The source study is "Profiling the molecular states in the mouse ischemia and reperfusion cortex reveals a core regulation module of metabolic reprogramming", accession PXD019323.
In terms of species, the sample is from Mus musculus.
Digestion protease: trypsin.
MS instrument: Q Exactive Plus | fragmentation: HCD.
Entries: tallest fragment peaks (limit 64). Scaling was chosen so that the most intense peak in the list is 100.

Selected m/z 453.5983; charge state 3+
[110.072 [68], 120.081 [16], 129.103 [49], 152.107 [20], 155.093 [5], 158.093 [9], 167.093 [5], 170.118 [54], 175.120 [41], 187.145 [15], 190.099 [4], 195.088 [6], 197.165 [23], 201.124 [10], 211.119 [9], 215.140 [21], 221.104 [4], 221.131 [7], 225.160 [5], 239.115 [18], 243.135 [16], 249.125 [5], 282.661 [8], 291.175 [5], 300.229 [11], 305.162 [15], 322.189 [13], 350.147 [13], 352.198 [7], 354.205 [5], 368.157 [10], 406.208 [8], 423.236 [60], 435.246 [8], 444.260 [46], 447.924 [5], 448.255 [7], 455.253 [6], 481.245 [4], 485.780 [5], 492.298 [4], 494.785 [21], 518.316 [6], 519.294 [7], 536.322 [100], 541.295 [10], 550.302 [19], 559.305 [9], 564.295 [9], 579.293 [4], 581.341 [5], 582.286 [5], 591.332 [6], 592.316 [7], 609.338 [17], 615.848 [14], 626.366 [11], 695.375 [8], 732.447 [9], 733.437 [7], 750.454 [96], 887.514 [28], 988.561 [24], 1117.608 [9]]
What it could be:
  KIETHK[hydroxyisobutyryl]LTFR: 90%
PTMs: hydroxyisobutyrylation on K6
Molecular formula: C62H103N17O17
Calculated monoisotopic mass: 1357.7718 Da
Precursor error: +0.9 ppm
Bonds covered: 9 of 9
Protein match: Microtubule-associated protein tau (Mapt, P10637)
Protein positions: 662-671
Matched peaks: y1 (175.120), y2 (322.189), y3 (423.236), y4 (536.322), y5 (750.454), y6 (887.514), y6²⁺ (444.260), y7 (988.561), y7²⁺ (494.785), y8 (1117.608), y8²⁺ (559.305), y9²⁺ (615.848), b5 (609.338), y1-NH3 (158.093), y2-NH3 (305.162), y3-NH3 (406.208), y4-H2O (518.316), y5-H2O (732.447), y7-H2O²⁺ (485.780), y8-H2O²⁺ (550.302), b2-NH3 (225.160), b3-NH3 (354.205), b4-NH3 (455.253), b5-H2O (591.332), b5-NH3 (592.316), a5 (581.341), precursor-NH3³⁺ (447.924), internal-LT-CO (187.145), internal-TH-CO (211.119), internal-LT (215.140), internal-TH-H2O (221.104), internal-TF-CO (221.131), internal-TH (239.115), internal-IE (243.135), internal-TF (249.125), internal-ETH-H2O (350.147), internal-HK[hydroxyisobutyryl] (352.198), internal-ETH (368.157), internal-IETH (481.245), internal-ETHK[hydroxyisobutyryl] (582.286), imm H (110.072), imm F (120.081), precursor-NH3³⁺+i (448.255)